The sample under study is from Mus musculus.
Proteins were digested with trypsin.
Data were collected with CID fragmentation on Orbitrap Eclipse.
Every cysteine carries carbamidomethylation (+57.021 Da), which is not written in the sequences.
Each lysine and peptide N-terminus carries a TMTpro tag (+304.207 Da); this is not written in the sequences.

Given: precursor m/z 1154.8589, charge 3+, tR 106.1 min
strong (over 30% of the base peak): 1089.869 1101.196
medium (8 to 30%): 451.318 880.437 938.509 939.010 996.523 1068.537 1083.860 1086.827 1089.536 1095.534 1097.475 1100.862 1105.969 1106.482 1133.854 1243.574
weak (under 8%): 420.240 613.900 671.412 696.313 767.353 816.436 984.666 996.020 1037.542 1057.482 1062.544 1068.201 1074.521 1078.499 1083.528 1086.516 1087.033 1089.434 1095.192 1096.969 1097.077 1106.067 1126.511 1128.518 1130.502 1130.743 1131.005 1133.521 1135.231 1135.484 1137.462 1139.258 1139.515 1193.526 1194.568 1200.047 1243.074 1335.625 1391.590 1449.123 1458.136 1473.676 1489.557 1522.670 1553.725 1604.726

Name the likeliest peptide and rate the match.
DM[+15.9949]EAIS[+79.9663]EDT[+79.9663]DFEEEDEITKK [0.99]

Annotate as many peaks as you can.
420.240: b1, 451.318: y1, 613.900: y5(2+), 671.412: y6(2+), 696.313: b3, 767.353: b4, 816.436: b5-CH4SO, 880.437: b5, 938.509: y10(2+), 939.010: y10(2+) M+1, 984.666: y3, 996.020: y11(2+), 996.523: y11(2+) M+1, 1037.542: y12-H3PO4(2+), 1078.499: b7-H3PO4, 1133.521: prec-CH4SO(3+), 1133.854: prec-CH4SO(3+) M+1, 1193.526: b8-H3PO4, 1200.047: y14-NH3(2+), 1243.074: y15-H3PO4(2+), 1243.574: y15-H3PO4(2+) M+1, 1489.557: b10-H3PO4